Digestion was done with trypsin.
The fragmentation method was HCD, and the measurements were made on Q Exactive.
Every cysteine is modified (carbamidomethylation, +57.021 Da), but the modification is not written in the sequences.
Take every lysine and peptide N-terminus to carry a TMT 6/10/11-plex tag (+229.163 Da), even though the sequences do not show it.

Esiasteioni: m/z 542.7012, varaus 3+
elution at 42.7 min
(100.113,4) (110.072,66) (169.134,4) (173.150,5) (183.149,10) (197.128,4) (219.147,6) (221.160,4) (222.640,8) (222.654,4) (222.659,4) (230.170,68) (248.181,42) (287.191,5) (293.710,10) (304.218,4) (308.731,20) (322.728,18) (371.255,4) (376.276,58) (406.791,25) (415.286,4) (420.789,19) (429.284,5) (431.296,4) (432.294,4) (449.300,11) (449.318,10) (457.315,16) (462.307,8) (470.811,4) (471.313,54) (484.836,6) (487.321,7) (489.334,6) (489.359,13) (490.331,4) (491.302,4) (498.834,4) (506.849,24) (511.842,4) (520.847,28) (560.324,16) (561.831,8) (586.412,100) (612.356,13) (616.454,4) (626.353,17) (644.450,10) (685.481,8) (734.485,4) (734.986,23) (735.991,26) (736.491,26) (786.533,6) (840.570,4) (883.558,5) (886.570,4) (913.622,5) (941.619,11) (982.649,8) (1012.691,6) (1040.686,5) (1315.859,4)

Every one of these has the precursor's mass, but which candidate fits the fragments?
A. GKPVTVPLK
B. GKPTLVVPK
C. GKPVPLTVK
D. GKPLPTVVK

Answer: A

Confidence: 99%
Peak assignments:
PV-28 internal	169.134
PV internal	197.128
intact tag	230.170
b1	287.191
y3(2+)	293.710
b2(2+)	322.728
b3(2+)	371.255
y1	376.276
b4(2+)	420.789
b5-18(2+)	462.307
b5(2+)	471.313
y2	489.359
b6-18(2+)	511.842
b6(2+)	520.847
y3	586.412
a2	616.454
b2	644.450
y4	685.481
y5	786.533
b4	840.570
a5	913.622
b5	941.619
y7	982.649
a6	1012.691
b6	1040.686